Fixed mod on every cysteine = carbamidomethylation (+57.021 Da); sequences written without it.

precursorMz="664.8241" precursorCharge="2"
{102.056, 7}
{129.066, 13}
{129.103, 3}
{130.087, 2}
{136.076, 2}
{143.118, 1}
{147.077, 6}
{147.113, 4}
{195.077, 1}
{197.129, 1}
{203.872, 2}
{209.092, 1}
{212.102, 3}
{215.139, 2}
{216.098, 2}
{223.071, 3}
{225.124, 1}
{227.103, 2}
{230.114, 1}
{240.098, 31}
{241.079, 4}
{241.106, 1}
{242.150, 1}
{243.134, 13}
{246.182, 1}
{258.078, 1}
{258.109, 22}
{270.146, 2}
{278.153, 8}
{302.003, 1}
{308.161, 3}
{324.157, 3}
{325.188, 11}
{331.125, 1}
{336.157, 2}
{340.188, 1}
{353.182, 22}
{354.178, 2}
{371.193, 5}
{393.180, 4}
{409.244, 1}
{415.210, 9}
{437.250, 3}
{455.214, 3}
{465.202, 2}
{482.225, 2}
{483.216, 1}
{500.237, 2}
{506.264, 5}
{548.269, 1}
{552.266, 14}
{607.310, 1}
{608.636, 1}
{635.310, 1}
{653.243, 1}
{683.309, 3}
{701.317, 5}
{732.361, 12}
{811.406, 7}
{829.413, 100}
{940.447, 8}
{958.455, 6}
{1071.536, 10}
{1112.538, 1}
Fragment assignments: [(147.113, "y1 +K"), (278.153, "y2 +M"), (393.180, "y3 +D"), (506.264, "y4 +I"), (635.310, "y5 +E"), (732.361, "y6 +P"), (829.413, "y7 +P"), (415.210, "y7++"), (958.455, "y8 +E"), (1071.536, "y9 +L"), (258.109, "b2 +EQ"), (371.193, "b3 +L"), (500.237, "b4 +E"), (129.103, "y1-H2O"), (130.087, "y1-NH3"), (811.406, "y7-H2O"), (940.447, "y8-H2O"), (240.098, "b2-H2O"), (241.079, "b2-NH3"), (353.182, "b3-H2O"), (482.225, "b4-H2O"), (102.056, "a1"), (230.114, "a2"), (209.092, "EP-H2O internal"), (215.139, "LE-CO internal"), (225.124, "LE-H2O internal"), (227.103, "EP internal"), (242.150, "QL internal"), (243.134, "LE internal"), (324.157, "EPP internal"), (340.188, "LEP internal"), (455.214, "PEID internal"), (552.266, "PPEID internal"), (683.309, "PPEIDM internal")]
Match: EQLEPPEIDMK - near certain, 99%
Calculated monoisotopic mass: 1327.6330 Da | Bonds covered: 9 of 10 | Organism: Homo sapiens

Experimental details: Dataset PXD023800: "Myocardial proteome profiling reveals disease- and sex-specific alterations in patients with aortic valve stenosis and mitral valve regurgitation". The material is from Homo sapiens. Sample details: run type: pooled QC; method: Q Exactive HF-X, label-free data-dependent acquisition, unfractionated. Digest: trypsin. Fragmentation method: HCD.